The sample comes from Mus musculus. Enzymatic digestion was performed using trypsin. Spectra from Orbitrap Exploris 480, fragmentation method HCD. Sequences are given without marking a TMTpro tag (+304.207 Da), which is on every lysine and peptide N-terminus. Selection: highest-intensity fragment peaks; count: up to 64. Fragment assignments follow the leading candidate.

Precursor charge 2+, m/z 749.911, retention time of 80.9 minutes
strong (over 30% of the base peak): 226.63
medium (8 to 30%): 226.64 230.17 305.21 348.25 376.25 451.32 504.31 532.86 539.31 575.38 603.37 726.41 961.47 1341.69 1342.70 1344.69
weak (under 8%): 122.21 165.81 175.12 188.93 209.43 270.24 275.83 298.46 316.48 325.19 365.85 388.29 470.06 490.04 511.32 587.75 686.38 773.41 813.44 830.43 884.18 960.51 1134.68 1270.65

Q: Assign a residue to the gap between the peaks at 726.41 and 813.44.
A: The residue matching the gap of 87.03 is serine (S), residue mass 87.03.

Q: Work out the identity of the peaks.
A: 451.32 -> y1, 726.41 -> y4, 813.44 -> y5, 960.51 -> y6, 376.25 -> b1, 539.31 -> b2, 686.38 -> b3, 773.41 -> b4, 830.43 -> b5, 961.47 -> b6, 348.25 -> a1, 511.32 -> a2, 305.21 -> cleaved tag

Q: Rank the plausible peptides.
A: AYFSGMSK
Assignment confidence: 0.99

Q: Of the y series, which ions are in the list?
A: y1, y4, y5 and y6.

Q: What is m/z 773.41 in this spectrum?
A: m/z 773.41 is assigned as b4, that is, the first 4 residues (AYFS), charge 1+.

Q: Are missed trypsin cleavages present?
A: None were missed.

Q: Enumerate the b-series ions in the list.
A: b1, b2, b3, b4, b5 and b6.